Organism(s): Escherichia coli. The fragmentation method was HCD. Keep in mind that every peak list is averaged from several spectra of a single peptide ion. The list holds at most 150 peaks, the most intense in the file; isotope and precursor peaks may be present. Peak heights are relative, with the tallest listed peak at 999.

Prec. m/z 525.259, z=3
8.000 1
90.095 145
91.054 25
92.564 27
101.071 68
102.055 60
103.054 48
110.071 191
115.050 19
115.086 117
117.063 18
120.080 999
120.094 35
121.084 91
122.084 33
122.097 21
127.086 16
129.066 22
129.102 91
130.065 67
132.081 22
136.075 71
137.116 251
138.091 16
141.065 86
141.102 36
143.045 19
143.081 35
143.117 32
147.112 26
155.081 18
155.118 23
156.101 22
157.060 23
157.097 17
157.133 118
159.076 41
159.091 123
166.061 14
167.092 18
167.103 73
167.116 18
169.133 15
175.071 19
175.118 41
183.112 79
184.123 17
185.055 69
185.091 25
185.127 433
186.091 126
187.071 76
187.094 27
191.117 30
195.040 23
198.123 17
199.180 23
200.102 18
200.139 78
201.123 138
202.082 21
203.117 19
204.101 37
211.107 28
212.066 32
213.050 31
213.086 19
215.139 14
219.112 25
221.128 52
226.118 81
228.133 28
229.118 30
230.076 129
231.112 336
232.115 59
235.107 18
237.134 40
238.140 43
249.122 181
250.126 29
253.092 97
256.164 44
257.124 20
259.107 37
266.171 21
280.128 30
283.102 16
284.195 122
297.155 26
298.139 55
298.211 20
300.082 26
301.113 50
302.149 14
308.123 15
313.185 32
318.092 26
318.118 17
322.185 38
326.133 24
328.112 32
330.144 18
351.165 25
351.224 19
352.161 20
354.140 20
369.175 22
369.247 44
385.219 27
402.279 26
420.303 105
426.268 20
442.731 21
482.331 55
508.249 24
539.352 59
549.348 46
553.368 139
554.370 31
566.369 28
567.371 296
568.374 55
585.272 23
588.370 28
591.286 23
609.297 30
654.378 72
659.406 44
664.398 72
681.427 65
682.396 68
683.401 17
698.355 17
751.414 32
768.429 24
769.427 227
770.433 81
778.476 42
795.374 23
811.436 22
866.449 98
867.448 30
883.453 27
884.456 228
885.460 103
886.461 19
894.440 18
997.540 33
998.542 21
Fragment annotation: 185.127 is y1 | 284.195 is y2 | 420.303 is y3 | 567.371 is y4 | 682.396 is y5 | 769.427 is y6 | 385.219 is y6++ | 884.456 is y7 | 442.731 is y7++ | 997.540 is y8 | 167.116 is y1-H2O | 751.414 is y6-H2O | 866.449 is y7-H2O | 259.107 is b2-H2O | 330.144 is b3-H2O | 102.055 is a1 | 249.122 is a2 | 300.082 is DSD-H2O internal | 301.113 is ADN internal | 318.092 is DSD internal | 120.080 is imm F | 121.084 is imm F iso1 | 250.126 is a2 iso1 | 568.374 is y4 iso1 | 683.401 is y5 iso1 | 770.433 is y6 iso1 | 867.448 is y7-H2O iso1 | 885.460 is y7 iso1 | 886.461 is y7 iso2 | 998.542 is y8 iso1
Peptide call: EFADNLDSDFK[+8.0142]VR[+10.0083]
Confidence: very strong
Modified residues: a heavy SILAC label on K11 and a heavy SILAC label on R13; Chemical formula: C56[13C]12H102N12[15N]6O24; Theoretical neutral mass: 1572.7539 Da; From protein: Small ribosomal subunit protein uS3 (rpsC, P0A7V3); Location: 28-40; Organism: Escherichia coli; Order taken from the database: E1-N5